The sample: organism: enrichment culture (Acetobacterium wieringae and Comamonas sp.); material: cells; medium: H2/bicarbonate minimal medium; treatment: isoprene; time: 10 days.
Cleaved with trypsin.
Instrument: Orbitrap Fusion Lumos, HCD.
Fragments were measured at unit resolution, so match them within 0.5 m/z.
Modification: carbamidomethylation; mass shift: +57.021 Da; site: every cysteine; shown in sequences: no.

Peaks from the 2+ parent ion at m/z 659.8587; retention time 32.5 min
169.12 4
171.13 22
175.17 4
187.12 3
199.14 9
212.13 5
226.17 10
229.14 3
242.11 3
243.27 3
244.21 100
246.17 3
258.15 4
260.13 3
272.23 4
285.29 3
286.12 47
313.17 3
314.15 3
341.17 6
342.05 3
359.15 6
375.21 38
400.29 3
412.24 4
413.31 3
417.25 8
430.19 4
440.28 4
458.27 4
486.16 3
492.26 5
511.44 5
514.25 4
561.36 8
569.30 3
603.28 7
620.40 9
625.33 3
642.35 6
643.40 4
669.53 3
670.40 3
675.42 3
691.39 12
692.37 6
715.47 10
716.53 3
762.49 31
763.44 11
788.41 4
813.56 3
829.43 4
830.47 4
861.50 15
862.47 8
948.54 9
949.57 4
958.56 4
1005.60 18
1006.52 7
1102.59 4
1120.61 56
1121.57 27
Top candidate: VVDGSVAAQFVAR
Certainty: 99%
Modifications: none | Chemical formula: C58H95N17O18 | Precursor mass error: -0.9 ppm | Share of listed intensity explained: 53% | Bond coverage: 10 of 12 | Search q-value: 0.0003 | Neutral mass: 1317.703 Da | Order not fixed by the main ion series: F10-V11
Fragment assignments: 175.17 [y1], 246.17 [y2], 492.26 [y4], 620.40 [y5], 691.39 [y6], 762.49 [y7], 861.50 [y8], 948.54 [y9], 1005.60 [y10], 1120.61 [y11], 199.14 [b2], 314.15 [b3], 458.27 [b5], 229.14 [y2-NH3], 603.28 [y5-NH3], 1102.59 [y11-H2O], 440.28 [b5-H2O], 171.13 [a2], 286.12 [a3], 430.19 [a5], 692.37 [y6 M+1], 763.44 [y7 M+1], 862.47 [y8 M+1], 949.57 [y9 M+1], 1006.52 [y10 M+1], 1121.57 [y11 M+1]